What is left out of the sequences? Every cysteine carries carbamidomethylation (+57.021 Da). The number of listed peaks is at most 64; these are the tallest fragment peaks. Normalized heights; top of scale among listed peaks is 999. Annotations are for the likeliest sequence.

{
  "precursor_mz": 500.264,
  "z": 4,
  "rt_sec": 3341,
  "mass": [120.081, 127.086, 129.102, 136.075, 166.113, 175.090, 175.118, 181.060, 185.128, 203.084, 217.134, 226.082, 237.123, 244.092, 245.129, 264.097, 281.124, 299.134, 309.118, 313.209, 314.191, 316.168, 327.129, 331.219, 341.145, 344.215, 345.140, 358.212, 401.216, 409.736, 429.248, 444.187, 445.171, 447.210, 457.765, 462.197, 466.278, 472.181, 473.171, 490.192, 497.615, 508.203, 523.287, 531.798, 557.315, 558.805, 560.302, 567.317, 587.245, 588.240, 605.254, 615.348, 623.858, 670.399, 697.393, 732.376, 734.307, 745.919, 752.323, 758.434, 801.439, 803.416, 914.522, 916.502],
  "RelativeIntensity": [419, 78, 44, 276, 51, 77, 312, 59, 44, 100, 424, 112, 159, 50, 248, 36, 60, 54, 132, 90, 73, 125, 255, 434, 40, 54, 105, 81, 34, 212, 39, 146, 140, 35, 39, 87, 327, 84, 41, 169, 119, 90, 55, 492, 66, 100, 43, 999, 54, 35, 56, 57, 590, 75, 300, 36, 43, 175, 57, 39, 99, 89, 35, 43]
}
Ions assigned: 120.081 = immonium F | 136.075 = immonium Y | 166.113 = y2^2 | 175.090 = int AM-CO | 175.118 = y1 | 185.128 = int LA | 203.084 = int AM | 217.134 = int PF-CO | 226.082 = b2-H2O | 244.092 = b2 | 245.129 = int PF | 313.209 = y2-H2O | 314.191 = y2-NH3 | 316.168 = int LAM | 327.129 = b3-H2O | 331.219 = y2 | 344.215 = y5^2 | 345.140 = b3 | 358.212 = int PFL | 409.736 = y6^2 | 429.248 = int PFLA | 447.210 = int AMIM | 457.765 = y7-NH3^2 | 466.278 = y7^2 | 490.192 = b4-H2O | 497.615 = y12^3 | 508.203 = b4 | 523.287 = y8-NH3^2 | 531.798 = y8^2 | 557.315 = y4-NH3 | 558.805 = y9-NH3^2 | 567.317 = y9^2 | 587.245 = b5-H2O | 605.254 = b5 | 615.348 = y10-NH3^2 | 623.858 = y10^2 | 670.399 = y5-NH3 | 697.393 = y11^2 | 734.307 = b6-H2O | 745.919 = y12^2 | 752.323 = b6 | 801.439 = y6-NH3 | 914.522 = y7-NH3
Possible sequences:
- ENTYPFLAMIMLKDRR [99%]
Elemental formula: C89H144N24O24S2
Monoisotopic mass: 1997.0227 Da
Share of listed intensity explained: 84%
Backbone bonds with an ion: 12 of 15
Source protein: FAS-associated factor 2 (FAF2, Q96CS3)
Residues: 227-242
Precursor neutral mass: 1997.027 Da

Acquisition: Sample from Homo sapiens. The proteins were cleaved with trypsin. The method of fragmentation was HCD.